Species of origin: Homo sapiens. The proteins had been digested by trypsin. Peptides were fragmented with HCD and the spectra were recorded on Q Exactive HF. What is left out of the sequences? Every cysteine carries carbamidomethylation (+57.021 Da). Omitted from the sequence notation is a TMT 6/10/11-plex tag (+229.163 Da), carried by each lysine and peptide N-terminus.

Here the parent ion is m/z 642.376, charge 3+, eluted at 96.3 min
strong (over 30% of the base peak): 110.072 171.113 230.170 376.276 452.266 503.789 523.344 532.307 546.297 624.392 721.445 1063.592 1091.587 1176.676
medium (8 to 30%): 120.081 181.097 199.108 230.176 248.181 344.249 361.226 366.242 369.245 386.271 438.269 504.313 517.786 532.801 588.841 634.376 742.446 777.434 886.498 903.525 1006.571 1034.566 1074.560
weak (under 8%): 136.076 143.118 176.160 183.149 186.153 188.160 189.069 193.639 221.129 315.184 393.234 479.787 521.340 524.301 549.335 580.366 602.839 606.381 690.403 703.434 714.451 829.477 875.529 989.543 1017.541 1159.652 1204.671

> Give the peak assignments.
- 376.276: y1
- 523.344: y2
- 624.392: y3
- 721.445: y4
- 361.226: y4^2
- 386.271: b1
- 193.639: b1^2
- 549.335: b2
- 903.525: b6
- 452.266: b6^2
- 1034.566: b7
- 517.786: b7^2
- 1091.587: b8
- 546.297: b8^2
- 1204.671: b9
- 602.839: b9^2
- 606.381: y3-18
- 703.434: y4-18
- 532.307: b2-17
- 315.184: b3-17^2
- 742.446: b4-17
- 829.477: b5-17
- 886.498: b6-17
- 1017.541: b7-17
- 1074.560: b8-17
- 521.340: a2
- 875.529: a6
- 1006.571: a7
- 1063.592: a8
- 1176.676: a9
- 143.118: int GL-28
- 171.113: int GL
- 181.097: int PT-18
- 189.069: int GM
- 199.108: int PT
- 120.081: immonium F
- 136.076: immonium Y
- 230.170: tag ion

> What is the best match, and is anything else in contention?
RYPLSGMGLPTFK, almost certain, 99%

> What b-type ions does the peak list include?
b1, b2, b6, b7, b8 and b9.

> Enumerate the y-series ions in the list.
y1, y2, y3 and y4.